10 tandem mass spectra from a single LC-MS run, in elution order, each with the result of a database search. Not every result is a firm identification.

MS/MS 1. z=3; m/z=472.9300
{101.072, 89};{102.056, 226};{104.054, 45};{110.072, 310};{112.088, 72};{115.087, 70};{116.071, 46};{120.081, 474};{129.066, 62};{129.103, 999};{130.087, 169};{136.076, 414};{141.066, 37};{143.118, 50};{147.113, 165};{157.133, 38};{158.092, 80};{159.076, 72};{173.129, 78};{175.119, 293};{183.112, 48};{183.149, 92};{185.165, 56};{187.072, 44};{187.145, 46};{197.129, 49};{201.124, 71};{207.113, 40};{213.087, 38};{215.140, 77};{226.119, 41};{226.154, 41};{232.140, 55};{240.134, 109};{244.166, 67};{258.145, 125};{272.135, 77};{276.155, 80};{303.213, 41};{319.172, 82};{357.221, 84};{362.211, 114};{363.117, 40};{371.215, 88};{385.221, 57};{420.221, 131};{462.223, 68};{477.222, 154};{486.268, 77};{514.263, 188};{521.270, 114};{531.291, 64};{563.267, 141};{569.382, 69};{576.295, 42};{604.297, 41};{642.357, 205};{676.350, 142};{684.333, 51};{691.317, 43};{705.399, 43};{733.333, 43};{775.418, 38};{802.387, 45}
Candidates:
- RDLEKVLTGEEK, probability 99%
Matched intensity: 44%
Assigned peaks: E immonium (102.056) | R-NH3 immonium (112.088) | y1-H2O (129.103) | y1-NH3 (130.087) | y1 (147.113) | y2-H2O (258.145) | b2 (272.135) | y2 (276.155) | a3 (357.221) | b6-H2O^2+ (362.211) | b6^2+ (371.215) | b3 (385.221) | y4 (462.223) | a4 (486.268) | b4 (514.263) | y5 (563.267) | b5 (642.357) | y6 (676.350) | y7 (775.418)

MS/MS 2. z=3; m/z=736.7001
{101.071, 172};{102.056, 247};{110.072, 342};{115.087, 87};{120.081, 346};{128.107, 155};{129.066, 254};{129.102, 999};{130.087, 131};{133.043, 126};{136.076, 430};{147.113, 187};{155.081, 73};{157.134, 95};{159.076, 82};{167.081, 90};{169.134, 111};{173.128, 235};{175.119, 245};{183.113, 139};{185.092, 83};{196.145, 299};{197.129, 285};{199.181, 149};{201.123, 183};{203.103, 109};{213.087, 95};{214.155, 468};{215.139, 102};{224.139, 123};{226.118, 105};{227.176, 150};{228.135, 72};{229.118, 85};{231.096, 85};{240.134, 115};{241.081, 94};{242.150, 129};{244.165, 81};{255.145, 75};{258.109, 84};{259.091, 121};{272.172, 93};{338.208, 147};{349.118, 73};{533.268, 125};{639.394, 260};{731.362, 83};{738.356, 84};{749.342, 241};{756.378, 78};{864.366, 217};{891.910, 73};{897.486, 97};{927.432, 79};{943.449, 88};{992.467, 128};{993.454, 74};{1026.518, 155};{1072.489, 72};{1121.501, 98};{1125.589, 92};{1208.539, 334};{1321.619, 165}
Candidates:
- QILASC(cam)TLLSEKDSESSSPR, probability 99%
Matched intensity: 33%
Assigned peaks: a1 (101.071) | E immonium (102.056) | C(cam) immonium (133.043) | y1 (175.119) | a2 (214.155) | b2-H2O (224.139) | b2 (242.150) | y2-NH3 (255.145) | y2 (272.172) | b3-NH3 (338.208) | internal SC(cam)T (349.118) | y5 (533.268) | y7 (749.342) | b7-H2O (756.378) | y8 (864.366) | y16^2+ (891.910) | y17^2+ (927.432) | y9 (992.467) | y10 (1121.501) | y11 (1208.539) | y12 (1321.619)

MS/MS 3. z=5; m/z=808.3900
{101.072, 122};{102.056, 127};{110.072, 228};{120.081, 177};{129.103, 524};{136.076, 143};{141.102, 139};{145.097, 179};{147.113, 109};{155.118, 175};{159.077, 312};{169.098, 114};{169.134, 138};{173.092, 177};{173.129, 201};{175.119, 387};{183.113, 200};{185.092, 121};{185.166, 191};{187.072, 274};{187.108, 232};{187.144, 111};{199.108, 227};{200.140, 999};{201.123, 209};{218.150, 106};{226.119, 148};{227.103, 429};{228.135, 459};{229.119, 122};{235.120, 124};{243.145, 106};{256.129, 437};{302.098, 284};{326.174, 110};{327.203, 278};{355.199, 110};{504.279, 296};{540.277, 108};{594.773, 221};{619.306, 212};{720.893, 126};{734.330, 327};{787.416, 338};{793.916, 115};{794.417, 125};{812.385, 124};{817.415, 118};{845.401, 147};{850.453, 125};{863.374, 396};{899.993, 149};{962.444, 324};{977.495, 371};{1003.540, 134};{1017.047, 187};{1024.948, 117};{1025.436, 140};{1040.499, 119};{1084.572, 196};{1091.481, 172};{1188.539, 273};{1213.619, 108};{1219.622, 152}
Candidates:
- NLVGETNEETSMRNPDRPTHLSLVSAPEVEDDSLER isolated at M+1, probability 85%
Matched intensity: 39%
Assigned peaks: E immonium (102.056) | H immonium (110.072) | y1 (175.119) | a2 (200.140) | b2 (228.135) | internal SAP (256.129) | internal PEV (326.174) | b3 (327.203) | internal VSAP (355.199) | y4 (504.279) | y10^2+ (594.773) | y5 (619.306) | y6 (734.330) | y7 (863.374) | y8 (962.444) | y9 (1091.481) | y10 (1188.539)

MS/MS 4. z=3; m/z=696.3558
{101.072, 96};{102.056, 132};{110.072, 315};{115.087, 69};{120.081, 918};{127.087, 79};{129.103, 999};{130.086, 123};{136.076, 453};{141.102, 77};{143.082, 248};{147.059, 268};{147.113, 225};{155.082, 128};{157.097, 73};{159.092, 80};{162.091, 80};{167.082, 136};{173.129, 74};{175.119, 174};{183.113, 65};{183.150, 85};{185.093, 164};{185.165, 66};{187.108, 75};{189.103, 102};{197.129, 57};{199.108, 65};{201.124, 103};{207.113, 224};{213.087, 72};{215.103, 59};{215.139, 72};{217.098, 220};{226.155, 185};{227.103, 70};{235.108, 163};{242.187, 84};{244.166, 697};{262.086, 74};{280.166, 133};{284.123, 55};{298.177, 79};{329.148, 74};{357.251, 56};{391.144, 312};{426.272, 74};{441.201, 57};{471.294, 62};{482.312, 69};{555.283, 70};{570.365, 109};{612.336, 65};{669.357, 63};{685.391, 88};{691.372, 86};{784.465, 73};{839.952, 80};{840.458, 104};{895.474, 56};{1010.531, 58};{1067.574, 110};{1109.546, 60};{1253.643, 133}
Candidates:
- (carb)-FSMPSLKGEGPEVDVNLPK, probability 99%
Matched intensity: 53%
Assigned peaks: E immonium (102.056) | F immonium (120.081) | y1-H2O (129.103) | y1-NH3 (130.086) | y1 (147.113) | y2-H2O (226.155) | y2 (244.166) | internal PSL-H2O (280.166) | internal EGP (284.123) | internal PSL (298.177) | internal DVN (329.148) | y3 (357.251) | b3-H2O (391.144) | internal PSLK (426.272) | internal PEVD (441.201) | y4 (471.294) | y5 (570.365) | internal PSLKGE (612.336) | y6 (685.391) | y13^2+ (691.372) | y7 (784.465) | y16^2+ (839.952) | y16^2+ isotope (840.458) | y10 (1067.574) | y12 (1253.643)

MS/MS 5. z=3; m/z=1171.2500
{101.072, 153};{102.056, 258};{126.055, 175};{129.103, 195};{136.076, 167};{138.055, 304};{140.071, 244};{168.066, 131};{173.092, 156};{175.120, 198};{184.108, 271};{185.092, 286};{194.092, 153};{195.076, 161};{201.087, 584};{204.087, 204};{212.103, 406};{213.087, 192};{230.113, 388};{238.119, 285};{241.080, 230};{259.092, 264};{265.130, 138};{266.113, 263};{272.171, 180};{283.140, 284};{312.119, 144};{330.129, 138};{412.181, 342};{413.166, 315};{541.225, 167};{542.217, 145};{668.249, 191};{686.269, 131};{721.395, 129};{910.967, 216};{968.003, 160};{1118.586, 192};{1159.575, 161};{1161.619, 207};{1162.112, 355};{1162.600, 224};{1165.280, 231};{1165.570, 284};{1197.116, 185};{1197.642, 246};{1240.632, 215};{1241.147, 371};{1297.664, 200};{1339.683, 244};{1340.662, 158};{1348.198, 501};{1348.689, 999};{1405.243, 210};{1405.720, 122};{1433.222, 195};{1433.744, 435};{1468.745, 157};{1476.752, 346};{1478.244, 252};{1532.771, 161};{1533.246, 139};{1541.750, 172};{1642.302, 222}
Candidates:
- QTAEESGITNSASSTLLSEYNVTNNSVALRTPR isolated at M+1, probability 90%
Matched intensity: 49%
Assigned peaks: a1 (101.072) | E immonium (102.056) | Y immonium (136.076) | y1 (175.120) | b2-H2O (212.103) | b2-NH3 (213.087) | b2 (230.113) | y2 (272.171) | b3-H2O (283.140) | internal AEE-H2O (312.119) | internal AEE (330.129) | b4-H2O (412.181) | b4-NH3 (413.166) | b5-H2O (541.225) | b5-NH3 (542.217) | b7-NH3 (686.269) | y13^2+ (721.395) | y16^2+ (910.967) | y21^2+ (1161.619) | y21^2+ isotope (1162.112) | y22^2+ (1197.116) | y23^2+ (1240.632) | y24^2+ (1297.664) | y25-NH3^2+ (1339.683) | y25^2+ (1348.198) | y25^2+ isotope (1348.689) | y27^2+ (1433.222) | y28^2+ (1476.752) | y29-NH3^2+ (1532.771)

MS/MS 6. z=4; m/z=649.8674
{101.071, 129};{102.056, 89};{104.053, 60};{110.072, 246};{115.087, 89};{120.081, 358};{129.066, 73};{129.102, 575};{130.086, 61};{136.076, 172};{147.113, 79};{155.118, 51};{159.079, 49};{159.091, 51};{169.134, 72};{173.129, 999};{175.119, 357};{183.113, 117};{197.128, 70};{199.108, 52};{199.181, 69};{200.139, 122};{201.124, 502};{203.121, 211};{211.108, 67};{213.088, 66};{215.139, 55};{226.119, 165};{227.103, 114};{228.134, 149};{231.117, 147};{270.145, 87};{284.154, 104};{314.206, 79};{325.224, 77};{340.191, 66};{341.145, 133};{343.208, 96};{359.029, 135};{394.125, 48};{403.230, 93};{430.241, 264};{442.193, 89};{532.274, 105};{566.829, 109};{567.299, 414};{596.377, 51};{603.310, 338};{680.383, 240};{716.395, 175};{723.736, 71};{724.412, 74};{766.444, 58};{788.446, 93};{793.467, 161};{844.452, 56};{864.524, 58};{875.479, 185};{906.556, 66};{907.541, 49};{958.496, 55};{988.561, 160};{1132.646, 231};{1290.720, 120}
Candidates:
- SLLNPQDTPVKISAPELLLHSPAR, probability 99%
Matched intensity: 58%
Assigned peaks: Q immonium (101.071) | E immonium (102.056) | H immonium (110.072) | internal PV-CO (169.134) | a2 (173.129) | y1 (175.119) | b2-H2O (183.113) | internal PV (197.128) | internal TP (199.108) | internal LN-CO (200.139) | b2 (201.124) | internal PQ (226.119) | internal PE (227.103) | internal LN (228.134) | y5^2+ (284.154) | b3 (314.206) | internal PVK (325.224) | internal PQD (341.145) | y3 (343.208) | y4 (430.241) | internal PQDT (442.193) | y10^2+ (566.829) | y5 (567.299) | internal PVKISA (596.377) | y6 (680.383) | y20^3+ (723.736) | y14^2+ (766.444) | y7 (793.467) | y8 (906.556) | y10 (1132.646) | y12 (1290.720)

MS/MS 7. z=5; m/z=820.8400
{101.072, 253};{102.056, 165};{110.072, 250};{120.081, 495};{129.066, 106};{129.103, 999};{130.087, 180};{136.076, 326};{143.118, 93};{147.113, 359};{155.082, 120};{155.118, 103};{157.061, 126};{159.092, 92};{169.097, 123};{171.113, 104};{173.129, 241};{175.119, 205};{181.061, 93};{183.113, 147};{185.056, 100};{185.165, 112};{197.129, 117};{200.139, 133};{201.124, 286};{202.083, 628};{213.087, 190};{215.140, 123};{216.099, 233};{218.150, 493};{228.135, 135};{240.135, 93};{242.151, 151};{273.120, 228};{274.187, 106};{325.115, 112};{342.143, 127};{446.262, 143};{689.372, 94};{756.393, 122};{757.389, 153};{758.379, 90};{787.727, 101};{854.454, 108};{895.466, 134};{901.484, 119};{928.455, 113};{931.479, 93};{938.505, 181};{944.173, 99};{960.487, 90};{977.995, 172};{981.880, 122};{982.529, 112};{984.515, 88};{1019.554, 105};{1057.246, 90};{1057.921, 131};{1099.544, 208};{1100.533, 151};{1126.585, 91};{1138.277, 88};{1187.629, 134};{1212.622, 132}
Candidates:
- SNASLTNNQNLIQSLKEDLNKVRTEKETIQKDLDAK isolated at M+1, probability 45%
- SNASLTNNQNLIQSLKEDLN(deam)KVRTEKETIQKDLDAK, probability 5%
Assigned peaks under the best match: Q immonium (101.072) | E immonium (102.056) | y1-H2O (129.103) | y1-NH3 (130.087) | y1 (147.113) | b2-NH3 (185.056) | y2-H2O (200.139) | y2-NH3 (201.124) | b2 (202.083) | y2 (218.150) | b3 (273.120) | b4-H2O (342.143) | y4 (446.262) | y27^3+ (1057.246)

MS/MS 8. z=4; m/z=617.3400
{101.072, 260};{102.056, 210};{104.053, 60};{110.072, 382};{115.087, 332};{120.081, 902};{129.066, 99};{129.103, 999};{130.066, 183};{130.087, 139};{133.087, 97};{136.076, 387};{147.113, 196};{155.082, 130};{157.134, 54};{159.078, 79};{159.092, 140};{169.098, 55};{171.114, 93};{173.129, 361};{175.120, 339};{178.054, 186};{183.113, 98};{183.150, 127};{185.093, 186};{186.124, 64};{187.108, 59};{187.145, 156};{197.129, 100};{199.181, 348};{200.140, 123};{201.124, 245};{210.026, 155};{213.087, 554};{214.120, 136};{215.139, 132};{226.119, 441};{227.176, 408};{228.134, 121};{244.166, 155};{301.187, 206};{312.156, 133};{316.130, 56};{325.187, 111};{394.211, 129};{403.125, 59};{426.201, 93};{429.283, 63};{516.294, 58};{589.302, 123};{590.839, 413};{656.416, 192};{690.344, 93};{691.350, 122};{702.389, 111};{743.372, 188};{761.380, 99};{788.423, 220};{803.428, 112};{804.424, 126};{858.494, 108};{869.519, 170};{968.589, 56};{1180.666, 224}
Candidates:
- TPSFGISAPQVSIPDVNVNLKGPK isolated at M+1, probability 90%
Matched intensity: 40%
Assigned peaks: Q immonium (101.072) | F immonium (120.081) | y1-H2O (129.103) | y1-NH3 (130.087) | y1 (147.113) | a2 (171.114) | y2 (244.166) | y3 (301.187) | internal PDV (312.156) | internal PQV (325.187) | internal PDVN (426.201) | y4 (429.283) | internal PSFGIS (589.302) | y11^2+ (590.839) | y6 (656.416) | b7 (690.344) | b7 isotope (691.350) | b8-H2O (743.372) | b8 (761.380) | y8 (869.519) | y9 (968.589) | y11 (1180.666)

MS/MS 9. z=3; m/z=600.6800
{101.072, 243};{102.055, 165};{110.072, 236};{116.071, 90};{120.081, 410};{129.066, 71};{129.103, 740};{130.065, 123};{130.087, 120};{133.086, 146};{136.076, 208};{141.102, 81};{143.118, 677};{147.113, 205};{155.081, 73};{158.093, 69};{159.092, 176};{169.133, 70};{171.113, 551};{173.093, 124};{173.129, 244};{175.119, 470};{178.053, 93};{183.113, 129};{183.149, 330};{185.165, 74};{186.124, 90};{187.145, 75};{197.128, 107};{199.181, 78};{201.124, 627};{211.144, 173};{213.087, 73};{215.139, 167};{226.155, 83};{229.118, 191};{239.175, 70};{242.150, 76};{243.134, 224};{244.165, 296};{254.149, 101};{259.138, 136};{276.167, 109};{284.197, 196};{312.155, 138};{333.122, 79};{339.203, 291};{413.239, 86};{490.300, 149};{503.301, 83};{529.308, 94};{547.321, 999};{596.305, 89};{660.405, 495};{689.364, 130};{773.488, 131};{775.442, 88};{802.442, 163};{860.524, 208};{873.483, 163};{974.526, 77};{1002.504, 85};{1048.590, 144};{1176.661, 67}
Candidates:
- AVLEPIQSTSLIGTLTR isolated at M+1, probability 90%
Matched intensity: 43%
Assigned peaks: Q immonium (101.072) | E immonium (102.055) | a2 (143.118) | y1-NH3 (158.093) | b2 (171.113) | y1 (175.119) | y3-H2O^2+ (186.124) | y2-NH3 (259.138) | y2 (276.167) | b3 (284.197) | internal PIQ (339.203) | b4 (413.239) | y4 (490.300) | y5-H2O (529.308) | y5 (547.321) | y6 (660.405) | y7 (773.488) | y8 (860.524) | y10 (1048.590) | y11 (1176.661)

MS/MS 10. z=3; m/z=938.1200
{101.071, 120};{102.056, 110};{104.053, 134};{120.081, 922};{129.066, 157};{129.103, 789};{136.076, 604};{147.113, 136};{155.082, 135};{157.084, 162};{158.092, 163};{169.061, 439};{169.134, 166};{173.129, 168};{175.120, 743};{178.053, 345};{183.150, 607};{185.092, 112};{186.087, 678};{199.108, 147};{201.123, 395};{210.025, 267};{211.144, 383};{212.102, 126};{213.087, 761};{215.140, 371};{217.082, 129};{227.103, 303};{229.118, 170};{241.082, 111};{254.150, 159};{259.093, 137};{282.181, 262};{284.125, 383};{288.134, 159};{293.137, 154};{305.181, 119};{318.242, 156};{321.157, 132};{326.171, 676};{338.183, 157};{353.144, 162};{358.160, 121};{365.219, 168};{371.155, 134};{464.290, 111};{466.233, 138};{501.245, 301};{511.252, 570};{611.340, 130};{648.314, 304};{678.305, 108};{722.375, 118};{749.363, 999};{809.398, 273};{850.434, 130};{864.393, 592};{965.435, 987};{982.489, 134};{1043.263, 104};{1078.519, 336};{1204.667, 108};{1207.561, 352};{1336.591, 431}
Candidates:
- GQPDLPEGSLPIATVEELTDTFYYR isolated at M+1, probability 90%
Matched intensity: 75%
Assigned peaks: Q immonium (101.071) | E immonium (102.056) | F immonium (120.081) | Y immonium (136.076) | a2 (158.092) | b2-NH3 (169.061) | internal SL-CO (173.129) | y1 (175.120) | internal LP-CO (183.150) | internal PD-CO (185.092) | b2 (186.087) | internal PE-CO (199.108) | internal SL (201.123) | internal LP (211.144) | internal PD (213.087) | internal LT (215.140) | internal TD (217.082) | internal PE (227.103) | internal DL (229.118) | internal EE-H2O (241.082) | internal EE (259.093) | internal PIA (282.181) | internal PEG (284.125) | y2-NH3 (321.157) | internal PDL (326.171) | y2 (338.183) | internal VEE (358.160) | internal PEGS (371.155) | y3 (501.245) | b5 (511.252) | internal PIATVE (611.340) | y4 (648.314) | y5 (749.363) | y6 (864.393) | y7 (965.435) | y8 (1078.519) | y9 (1207.561) | y10 (1336.591)

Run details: Species of origin: Homo sapiens. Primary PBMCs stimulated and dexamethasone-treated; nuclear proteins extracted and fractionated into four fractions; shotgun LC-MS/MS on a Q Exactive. The sample: material: peripheral blood mononuclear cells; treatment: inflammatory stimulation plus dexamethasone; extract: nuclear proteins; method: Q Exactive LC-MS/MS. Digestion: trypsin. Peptides were fragmented with HCD.